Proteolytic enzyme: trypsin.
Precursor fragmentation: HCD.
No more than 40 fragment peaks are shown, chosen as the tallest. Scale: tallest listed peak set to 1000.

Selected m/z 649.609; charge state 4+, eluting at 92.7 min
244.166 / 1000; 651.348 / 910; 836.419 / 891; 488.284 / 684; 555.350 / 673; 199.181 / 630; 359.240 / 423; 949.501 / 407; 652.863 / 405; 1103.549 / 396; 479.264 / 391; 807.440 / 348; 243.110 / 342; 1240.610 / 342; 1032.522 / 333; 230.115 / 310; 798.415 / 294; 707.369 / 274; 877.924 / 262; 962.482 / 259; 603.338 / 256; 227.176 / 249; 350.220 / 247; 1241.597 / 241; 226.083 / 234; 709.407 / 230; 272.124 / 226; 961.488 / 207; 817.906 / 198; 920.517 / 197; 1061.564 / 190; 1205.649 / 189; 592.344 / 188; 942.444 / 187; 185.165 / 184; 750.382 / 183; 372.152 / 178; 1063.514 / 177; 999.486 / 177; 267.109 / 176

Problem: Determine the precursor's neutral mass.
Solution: A neutral mass of 2594.407 Da follows from (m/z − 1.00728) × 4.

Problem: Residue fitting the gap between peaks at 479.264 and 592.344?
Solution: The gap amounts to 113.080; the matching residue is leucine or isoleucine (L/I) at residue mass 113.084.

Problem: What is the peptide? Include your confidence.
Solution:
1. LVHEIDELTQIVGDIIHDPTLPK (prob. 99%)

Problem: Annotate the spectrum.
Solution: 244.17 [y2], 555.35 [y5], 807.44 [y7], 920.52 [y8], 1205.65 [y11], 603.34 [y11++], 652.86 [y12++], 709.41 [y13++], 350.22 [b3], 479.26 [b4], 592.34 [b5], 707.37 [b6], 836.42 [b7], 949.50 [b8], 1032.52 [b9-H2O], 185.17 [a2], 230.12 [internal-TQ], 267.11 [internal-HE], 272.12 [internal-VGD]
Looks chimeric with: LLNQELEFETHHAAYFYEAIR [z=4] - 227.18 [b2], 359.24 [y3], 488.28 [y4], 651.35 [y5], 798.42 [y6], 1103.55 [y9], 1240.61 [y10]